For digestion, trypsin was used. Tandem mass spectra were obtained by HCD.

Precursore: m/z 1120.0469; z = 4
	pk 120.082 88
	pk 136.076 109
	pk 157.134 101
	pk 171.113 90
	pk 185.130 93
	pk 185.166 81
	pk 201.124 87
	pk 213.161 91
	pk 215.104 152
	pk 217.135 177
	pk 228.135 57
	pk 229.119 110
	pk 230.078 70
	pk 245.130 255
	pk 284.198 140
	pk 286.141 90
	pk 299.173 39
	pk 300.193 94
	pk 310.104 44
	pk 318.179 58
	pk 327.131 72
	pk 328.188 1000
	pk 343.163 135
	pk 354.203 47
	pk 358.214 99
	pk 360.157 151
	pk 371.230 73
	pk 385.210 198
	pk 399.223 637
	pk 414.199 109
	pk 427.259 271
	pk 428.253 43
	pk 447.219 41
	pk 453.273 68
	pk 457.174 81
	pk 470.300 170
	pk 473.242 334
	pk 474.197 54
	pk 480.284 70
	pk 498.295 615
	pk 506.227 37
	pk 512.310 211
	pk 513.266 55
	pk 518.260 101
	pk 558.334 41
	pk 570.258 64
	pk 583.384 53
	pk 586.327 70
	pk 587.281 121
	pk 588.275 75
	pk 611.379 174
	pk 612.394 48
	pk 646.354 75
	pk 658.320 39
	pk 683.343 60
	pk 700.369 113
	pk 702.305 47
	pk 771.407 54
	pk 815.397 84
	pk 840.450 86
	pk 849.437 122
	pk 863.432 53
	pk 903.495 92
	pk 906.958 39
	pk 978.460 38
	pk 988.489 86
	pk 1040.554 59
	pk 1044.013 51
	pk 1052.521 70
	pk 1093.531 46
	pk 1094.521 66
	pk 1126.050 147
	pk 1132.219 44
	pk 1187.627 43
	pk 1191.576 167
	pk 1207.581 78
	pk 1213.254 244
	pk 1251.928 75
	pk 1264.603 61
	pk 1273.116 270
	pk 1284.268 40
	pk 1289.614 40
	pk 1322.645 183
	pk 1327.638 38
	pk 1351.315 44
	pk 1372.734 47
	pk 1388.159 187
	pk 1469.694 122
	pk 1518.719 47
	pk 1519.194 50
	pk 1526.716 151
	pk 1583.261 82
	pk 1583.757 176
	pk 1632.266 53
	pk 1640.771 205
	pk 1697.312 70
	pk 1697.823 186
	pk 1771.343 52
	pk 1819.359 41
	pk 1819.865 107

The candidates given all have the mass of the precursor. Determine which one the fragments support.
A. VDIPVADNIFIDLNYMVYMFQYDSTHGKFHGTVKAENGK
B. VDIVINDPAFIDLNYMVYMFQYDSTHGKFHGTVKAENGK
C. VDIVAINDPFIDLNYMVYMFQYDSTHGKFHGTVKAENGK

Which one? C, VDIVAINDPFIDLNYMVYMFQYDSTHGKFHGTVKAENGK.

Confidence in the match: almost certain, 99%
Annotated peaks: 318.179 [y3]; 447.219 [y4]; 518.260 [y5]; 646.354 [y6]; 903.495 [y9]; 1040.554 [y10]; 1187.627 [y11]; 1372.734 [y13]; 849.437 [y16^2]; 906.958 [y17^2]; 988.489 [y18^2]; 1052.521 [y19^2]; 1126.050 [y20^2]; 1191.576 [y21^2]; 1273.116 [y22^2]; 1322.645 [y23^2]; 1388.159 [y24^2]; 1469.694 [y25^2]; 1526.716 [y26^2]; 1583.261 [y27^2]; 1640.771 [y28^2]; 1697.312 [y29^2]; 1819.359 [y31^2]; 1213.254 [y31^3]; 1289.614 [y33^3]; 215.104 [b2]; 328.188 [b3]; 427.259 [b4]; 498.295 [b5]; 611.379 [b6]; 840.450 [b8]; 1044.013 [y19-17^2]; 1264.603 [y22-17^2]; 1632.266 [y28-17^2]; 480.284 [b5-18]; 300.193 [a3]; 470.300 [a5]; 583.384 [a6]; 157.134 [internal AI-28]; 171.113 [internal VA]; 185.130 [internal AI]; 185.166 [internal IV-28]; 201.124 [internal TV]; 213.161 [internal IV]; 217.135 [internal PF-28]; 228.135 [internal IN]; 229.119 [internal DI]; 230.078 [internal ND]; 245.130 [internal PF]; 284.198 [internal IVA]; 299.173 [internal AIN]; 327.131 [internal NDP]; 343.163 [internal IND]; 358.214 [internal PFI]; 360.157 [internal DPF]; 399.223 [internal DIVA]; 414.199 [internal AIND]; 428.253 [internal VKAE]; 473.242 [internal DPFI]; 474.197 [internal NDPF]; 506.227 [internal DLNY]; 586.327 [internal PFIDL]; 700.369 [internal PFIDLN]; 120.082 [imm. F]; 136.076 [imm. Y]; 1583.757 [y27^2+i]; 1697.823 [y29^2+i]; 1819.865 [y31^2+i]